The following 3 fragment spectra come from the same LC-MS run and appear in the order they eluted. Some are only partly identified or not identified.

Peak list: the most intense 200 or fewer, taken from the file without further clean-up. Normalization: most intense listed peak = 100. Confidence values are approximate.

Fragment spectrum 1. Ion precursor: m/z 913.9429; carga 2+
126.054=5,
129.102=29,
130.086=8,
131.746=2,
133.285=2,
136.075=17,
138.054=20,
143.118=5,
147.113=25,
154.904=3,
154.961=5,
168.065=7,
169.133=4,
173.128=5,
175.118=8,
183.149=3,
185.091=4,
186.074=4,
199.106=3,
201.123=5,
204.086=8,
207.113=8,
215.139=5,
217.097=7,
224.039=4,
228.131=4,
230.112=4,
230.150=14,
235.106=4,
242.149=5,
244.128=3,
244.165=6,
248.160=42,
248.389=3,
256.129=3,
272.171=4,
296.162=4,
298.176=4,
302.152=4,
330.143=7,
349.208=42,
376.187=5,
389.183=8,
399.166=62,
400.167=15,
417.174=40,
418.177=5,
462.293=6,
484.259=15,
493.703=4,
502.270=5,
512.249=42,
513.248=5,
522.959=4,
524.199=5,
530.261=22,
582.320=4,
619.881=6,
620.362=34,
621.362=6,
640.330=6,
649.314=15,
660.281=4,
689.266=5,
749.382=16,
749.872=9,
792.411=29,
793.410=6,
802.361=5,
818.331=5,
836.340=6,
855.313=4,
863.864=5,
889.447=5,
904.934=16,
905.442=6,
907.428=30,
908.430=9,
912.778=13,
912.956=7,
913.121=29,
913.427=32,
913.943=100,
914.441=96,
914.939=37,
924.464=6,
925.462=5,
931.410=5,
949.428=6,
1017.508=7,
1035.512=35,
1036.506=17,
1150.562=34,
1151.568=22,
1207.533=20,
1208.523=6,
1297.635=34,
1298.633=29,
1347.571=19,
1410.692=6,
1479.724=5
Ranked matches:
  E(-18.01)AFSLFDKDGDGTITTK: tentative, 55%
  EAFS(-18.01)LFDKDGDGTITTK: doubtful, 25%
  something unlisted: doubtful, 20%
Measured neutral mass: 1825.871 Da
Ions assigned, taking the likeliest candidate: y1-H2O at 129.102, y1-NH3 at 130.086, y1 at 147.113, int. SL-CO at 173.128, int. SL at 201.123, int. FS-CO at 207.113, int. TI at 215.139, int. FS-H2O at 217.097, y2-H2O at 230.150, int. FS at 235.106, int. DK at 244.128, y2 at 248.160, a3 at 302.152, b3 at 330.143, y3 at 349.208, int. LFD at 376.187, a4 at 389.183, b4-H2O at 399.166, b4-H2O+i at 400.167, b4 at 417.174, b4+i at 418.177, y4 at 462.293, b5-H2O at 512.249, b5-H2O+i at 513.248, b5 at 530.261, y6 at 620.362, y6+i at 621.362, y12²⁺ at 649.314, y14²⁺ at 749.382, y8 at 792.411, y8+i at 793.410, p-H2O²⁺ at 904.934, p-H2O²⁺+i at 905.442, y9 at 907.428, y9+i at 908.430, p²⁺ at 913.943, p²⁺+i at 914.441, p²⁺+2i at 914.939, y10-H2O at 1017.508, y10 at 1035.512, y11 at 1150.562, y11+i at 1151.568, b11 at 1207.533, y12 at 1297.635, y12+i at 1298.633, b13-H2O at 1347.571, y13 at 1410.692, y14-H2O at 1479.724

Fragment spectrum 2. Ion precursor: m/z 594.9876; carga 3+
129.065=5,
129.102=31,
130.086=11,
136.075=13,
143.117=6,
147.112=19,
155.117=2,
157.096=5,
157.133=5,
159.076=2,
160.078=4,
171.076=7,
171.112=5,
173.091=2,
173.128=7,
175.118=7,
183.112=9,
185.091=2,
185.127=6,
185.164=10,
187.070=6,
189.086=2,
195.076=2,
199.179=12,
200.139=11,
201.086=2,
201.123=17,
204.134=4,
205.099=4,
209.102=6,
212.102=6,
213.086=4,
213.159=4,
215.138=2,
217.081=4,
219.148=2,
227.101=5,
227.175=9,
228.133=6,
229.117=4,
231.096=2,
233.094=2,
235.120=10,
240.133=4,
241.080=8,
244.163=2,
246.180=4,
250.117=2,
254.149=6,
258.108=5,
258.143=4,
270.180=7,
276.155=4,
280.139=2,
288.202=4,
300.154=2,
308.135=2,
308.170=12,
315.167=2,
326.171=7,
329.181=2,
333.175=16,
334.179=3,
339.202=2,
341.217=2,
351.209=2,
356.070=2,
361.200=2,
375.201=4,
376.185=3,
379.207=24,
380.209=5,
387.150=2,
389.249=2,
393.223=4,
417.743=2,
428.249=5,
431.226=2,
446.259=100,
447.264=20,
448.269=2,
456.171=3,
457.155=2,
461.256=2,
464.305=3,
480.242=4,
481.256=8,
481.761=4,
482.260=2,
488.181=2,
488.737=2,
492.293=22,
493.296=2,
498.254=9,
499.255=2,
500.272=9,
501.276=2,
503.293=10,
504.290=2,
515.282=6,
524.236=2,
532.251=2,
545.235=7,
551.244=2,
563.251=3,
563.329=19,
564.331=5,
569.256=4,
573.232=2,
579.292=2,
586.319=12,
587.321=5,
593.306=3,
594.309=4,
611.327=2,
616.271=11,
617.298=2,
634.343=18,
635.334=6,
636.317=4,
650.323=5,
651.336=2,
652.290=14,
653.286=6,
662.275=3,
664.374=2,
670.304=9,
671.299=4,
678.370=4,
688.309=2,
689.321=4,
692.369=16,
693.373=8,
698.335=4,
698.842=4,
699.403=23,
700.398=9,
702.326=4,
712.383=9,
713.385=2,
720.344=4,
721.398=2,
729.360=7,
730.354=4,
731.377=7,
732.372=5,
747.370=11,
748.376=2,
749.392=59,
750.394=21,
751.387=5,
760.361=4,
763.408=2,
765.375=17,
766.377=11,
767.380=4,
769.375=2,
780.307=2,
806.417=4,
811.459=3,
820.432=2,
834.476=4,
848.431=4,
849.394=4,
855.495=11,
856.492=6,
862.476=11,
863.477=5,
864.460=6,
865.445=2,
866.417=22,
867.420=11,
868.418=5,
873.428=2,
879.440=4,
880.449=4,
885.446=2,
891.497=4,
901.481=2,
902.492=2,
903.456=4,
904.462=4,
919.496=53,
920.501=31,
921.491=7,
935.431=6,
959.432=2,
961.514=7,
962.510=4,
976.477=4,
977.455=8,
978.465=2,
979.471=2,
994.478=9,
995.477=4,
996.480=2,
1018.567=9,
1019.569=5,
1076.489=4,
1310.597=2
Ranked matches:
  VAHALAEGLGVIAC(+31.99)IGEK: fairly confident, 90%
Explained intensity: 52%; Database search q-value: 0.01; Measured neutral mass: 1781.941 Da
Ions assigned: y1-H2O at 129.102, y1-NH3 at 130.086, a2 at 143.117, y1 at 147.112, int. GV at 157.096, int. AL-CO at 157.133, int. EG-CO at 159.076, b2 at 171.112, int. AE-CO at 173.091, int. AL at 185.127, int. VI-CO at 185.164, int. EG at 187.070, int. AE at 201.086, int. AH at 209.102, int. VI at 213.159, int. GLG at 228.133, int. AEG at 258.108, y2-H2O at 258.143, int. LGV at 270.180, y2 at 276.155, int. AHA at 280.139, int. EGL at 300.154, b3 at 308.170, y3-H2O at 315.167, y3 at 333.175, y3+i at 334.179, int. GVIA at 341.217, b4-H2O at 361.200, b8²⁺ at 375.201, b4 at 379.207, b4+i at 380.209, int. AHAL at 393.223, y4-H2O at 428.249, y4 at 446.259, y4+i at 447.264, y4+2i at 448.269, b5 at 492.293, b5+i at 493.296, y5-H2O at 563.251, b6 at 563.329, b6+i at 564.331, y6 at 652.290, a7 at 664.374, b7 at 692.369, b7+i at 693.373, a8 at 721.398, b8-H2O at 731.377, y7-H2O at 747.370, y7-H2O+i at 748.376, b8 at 749.392, b8+i at 750.394, y7 at 765.375, y7+i at 766.377, y7+2i at 767.380, a9 at 834.476, b9 at 862.476, b9+i at 863.477, a10 at 891.497, b10-H2O at 901.481, b10-H2O+i at 902.492, y9-H2O at 903.456, y9-H2O+i at 904.462, b10 at 919.496, b10+i at 920.501, b11 at 1018.567, b11+i at 1019.569

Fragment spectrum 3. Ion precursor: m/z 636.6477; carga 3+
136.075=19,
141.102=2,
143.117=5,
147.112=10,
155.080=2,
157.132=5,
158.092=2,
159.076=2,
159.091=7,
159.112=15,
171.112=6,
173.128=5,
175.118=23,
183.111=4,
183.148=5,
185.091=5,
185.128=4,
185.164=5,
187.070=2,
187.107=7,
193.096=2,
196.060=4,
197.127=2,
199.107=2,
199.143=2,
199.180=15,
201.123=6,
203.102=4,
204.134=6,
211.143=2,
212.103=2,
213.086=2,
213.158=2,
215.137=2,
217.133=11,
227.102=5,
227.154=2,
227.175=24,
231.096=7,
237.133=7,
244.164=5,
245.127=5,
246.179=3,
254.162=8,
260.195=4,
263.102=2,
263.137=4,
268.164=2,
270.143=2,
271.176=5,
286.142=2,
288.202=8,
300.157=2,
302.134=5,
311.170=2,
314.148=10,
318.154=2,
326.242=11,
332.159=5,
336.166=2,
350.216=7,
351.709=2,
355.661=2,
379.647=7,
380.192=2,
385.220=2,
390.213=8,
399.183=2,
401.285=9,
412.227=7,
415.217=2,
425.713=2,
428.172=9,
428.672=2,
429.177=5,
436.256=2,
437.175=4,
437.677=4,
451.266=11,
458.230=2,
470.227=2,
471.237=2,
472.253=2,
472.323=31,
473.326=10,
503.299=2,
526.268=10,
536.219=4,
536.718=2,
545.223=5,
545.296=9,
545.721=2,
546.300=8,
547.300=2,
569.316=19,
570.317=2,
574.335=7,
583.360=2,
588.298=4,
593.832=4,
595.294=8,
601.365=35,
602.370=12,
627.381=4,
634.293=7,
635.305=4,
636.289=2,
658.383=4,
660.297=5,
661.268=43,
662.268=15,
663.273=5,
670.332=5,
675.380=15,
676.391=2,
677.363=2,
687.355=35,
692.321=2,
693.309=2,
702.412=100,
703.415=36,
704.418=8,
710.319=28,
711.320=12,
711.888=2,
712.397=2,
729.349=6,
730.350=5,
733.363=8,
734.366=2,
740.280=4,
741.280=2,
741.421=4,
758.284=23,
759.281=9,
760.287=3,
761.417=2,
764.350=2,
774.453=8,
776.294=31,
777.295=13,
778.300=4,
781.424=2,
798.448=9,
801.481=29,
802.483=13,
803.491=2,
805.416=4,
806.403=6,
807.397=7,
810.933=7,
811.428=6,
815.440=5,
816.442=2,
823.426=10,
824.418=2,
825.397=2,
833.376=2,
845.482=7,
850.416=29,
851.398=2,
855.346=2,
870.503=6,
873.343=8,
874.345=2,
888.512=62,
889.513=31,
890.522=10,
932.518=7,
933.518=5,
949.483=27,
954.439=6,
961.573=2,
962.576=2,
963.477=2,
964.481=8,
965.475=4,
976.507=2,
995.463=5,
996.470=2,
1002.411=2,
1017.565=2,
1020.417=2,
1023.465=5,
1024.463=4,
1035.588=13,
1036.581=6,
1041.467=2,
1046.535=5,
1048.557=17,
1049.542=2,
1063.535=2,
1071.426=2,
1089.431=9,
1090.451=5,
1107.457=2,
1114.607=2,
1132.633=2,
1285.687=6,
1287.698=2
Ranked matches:
  RPSANC(+31.99)DPFSVTEALIR: fairly confident, 90%
Explained intensity: 55%; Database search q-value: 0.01; Measured neutral mass: 1906.921 Da
Ions assigned: int. AL-CO at 157.132, y1-NH3 at 158.092, int. SA at 159.076, int. SV-CO at 159.112, int. VT-CO at 173.128, y1 at 175.118, int. VT-H2O at 183.111, int. PS at 185.091, int. AL at 185.128, int. SV at 187.107, int. LI-CO at 199.180, int. VT at 201.123, int. TE-CO at 203.102, int. DP at 213.086, int. PF-CO at 217.133, int. LI at 227.175, int. TE at 231.096, b2-NH3 at 237.133, int. PF at 245.127, b2 at 254.162, y2-NH3 at 271.176, y2 at 288.202, int. TEA at 302.134, int. PFS-H2O at 314.148, int. PFS at 332.159, y6²⁺ at 351.709, b7-H2O²⁺ at 379.647, y3 at 401.285, b4 at 412.227, int. TEAL at 415.217, b8-H2O²⁺ at 428.172, b8-H2O²⁺+i at 428.672, b8²⁺ at 437.175, b8²⁺+i at 437.677, y4 at 472.323, y4+i at 473.326, b5 at 526.268, b10-H2O²⁺ at 545.223, b10-H2O²⁺+i at 545.721, y5-H2O at 583.360, y5 at 601.365, y5+i at 602.370, b6 at 661.268, b6+i at 662.268, b6+2i at 663.273, y6 at 702.412, y6+i at 703.415, y6+2i at 704.418, b7-H2O at 758.284, b7-H2O+i at 759.281, b7-H2O+2i at 760.287, b7 at 776.294, b7+i at 777.295, b7+2i at 778.300, y7 at 801.481, y7+i at 802.483, y7+2i at 803.491, b8-H2O at 855.346, y8-H2O at 870.503, b8 at 873.343, b8+i at 874.345, y8 at 888.512, y8+i at 889.513, y8+2i at 890.522, b9-H2O at 1002.411, y9-H2O at 1017.565, b9 at 1020.417, y9 at 1035.588, b10-H2O at 1089.431, b10 at 1107.457, y10-H2O at 1114.607, y10 at 1132.633

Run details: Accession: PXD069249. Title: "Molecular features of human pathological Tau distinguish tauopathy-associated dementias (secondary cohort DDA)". In terms of species, the sample is from Homo sapiens. The proteins had been digested by trypsin. Fragmentation by HCD; spectra measured on Q Exactive HF.